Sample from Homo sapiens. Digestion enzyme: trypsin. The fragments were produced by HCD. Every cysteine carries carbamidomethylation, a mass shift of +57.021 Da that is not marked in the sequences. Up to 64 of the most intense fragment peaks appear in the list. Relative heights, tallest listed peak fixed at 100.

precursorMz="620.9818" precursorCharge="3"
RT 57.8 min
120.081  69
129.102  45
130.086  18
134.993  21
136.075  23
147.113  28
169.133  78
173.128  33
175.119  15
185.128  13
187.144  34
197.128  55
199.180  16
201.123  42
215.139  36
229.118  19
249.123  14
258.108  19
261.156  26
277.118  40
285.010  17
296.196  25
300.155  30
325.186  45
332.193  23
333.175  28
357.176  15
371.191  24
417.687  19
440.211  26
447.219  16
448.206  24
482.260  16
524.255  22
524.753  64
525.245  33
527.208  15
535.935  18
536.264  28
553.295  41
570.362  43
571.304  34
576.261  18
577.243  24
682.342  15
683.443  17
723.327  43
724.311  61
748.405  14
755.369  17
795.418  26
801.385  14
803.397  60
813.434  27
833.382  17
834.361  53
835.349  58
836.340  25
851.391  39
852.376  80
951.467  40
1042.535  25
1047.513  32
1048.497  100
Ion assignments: 147.113 y1, 332.193 y3, 447.219 y4, 576.261 y5, 723.327 y6, 851.391 y7, 1047.513 y9, 524.255 y9++, 215.139 b2, 571.304 b6, 813.434 b8, 129.102 y1-H2O, 130.086 y1-NH3, 833.382 y7-H2O, 834.361 y7-NH3, 417.687 y7-NH3++, 197.128 b2-H2O, 296.196 b3-H2O, 482.260 b5-H2O, 553.295 b6-H2O, 795.418 b8-H2O, 187.144 a2, 258.108 internal ADA, 300.155 internal DAL, 325.186 internal PVQ, 357.176 internal VADA, 371.191 internal ADAL, 120.081 Imm-F, 524.753 y9++ isotope
Top candidate: LTVADALEPVQFEDGQK isolated at M+1
Probability: 70%
Competing matches: LTVADALEPVQFEDGEK (10%); LTVADALEPVQFEDGQ[Deamidated]K (5%)